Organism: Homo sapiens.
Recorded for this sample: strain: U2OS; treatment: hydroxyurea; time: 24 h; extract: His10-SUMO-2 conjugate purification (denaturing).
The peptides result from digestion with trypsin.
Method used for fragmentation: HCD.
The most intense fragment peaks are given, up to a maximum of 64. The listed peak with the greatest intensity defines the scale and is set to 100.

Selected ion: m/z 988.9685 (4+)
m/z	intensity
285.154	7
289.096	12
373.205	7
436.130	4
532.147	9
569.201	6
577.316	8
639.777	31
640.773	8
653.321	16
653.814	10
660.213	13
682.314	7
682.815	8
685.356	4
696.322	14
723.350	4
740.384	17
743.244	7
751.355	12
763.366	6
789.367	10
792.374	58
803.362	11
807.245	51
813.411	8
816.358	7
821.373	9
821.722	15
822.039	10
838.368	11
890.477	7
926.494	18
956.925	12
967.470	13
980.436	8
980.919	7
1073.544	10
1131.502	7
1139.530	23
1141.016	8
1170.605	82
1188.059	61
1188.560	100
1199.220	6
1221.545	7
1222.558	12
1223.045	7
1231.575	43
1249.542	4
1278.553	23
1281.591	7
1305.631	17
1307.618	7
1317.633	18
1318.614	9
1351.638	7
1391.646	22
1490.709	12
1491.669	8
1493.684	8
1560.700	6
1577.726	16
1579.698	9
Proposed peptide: VGQYLKDEDDDLVSPPNTEGNQWYDFLQNSSHLK picked at isotope +1
Certainty: good
Modified residues: none | Chemical formula: C174H255N45O61 | Calculated monoisotopic mass: 3950.8235 Da | Protein match: Anaphase-promoting complex subunit 4 (ANAPC4, Q9UJX5) | Location: 475-508 | Species: Homo sapiens | Observed mass: 3951.845 Da (M+1 peak) | Residues whose order the peaks leave open: V1-Q3, Y4-D11, P16-W23, Y24-F26, N29-K34
Ions assigned:
285.154 b3+
639.777 b11++
685.356 y6+
696.322 b12++
789.367 b14++
792.374 y20+++
813.411 y7+
821.373 y21+++
926.494 y8+
1139.530 y19++
1170.605 y10-H2O+
1188.059 y20++
1188.560 y20++ M+1
1222.558 y21-H2O++
1223.045 y21-NH3++
1231.575 y21++
1278.553 b11+
1351.638 y11+
1391.646 b12+
1490.709 b13+
1560.700 b14-NH3+
1577.726 b14+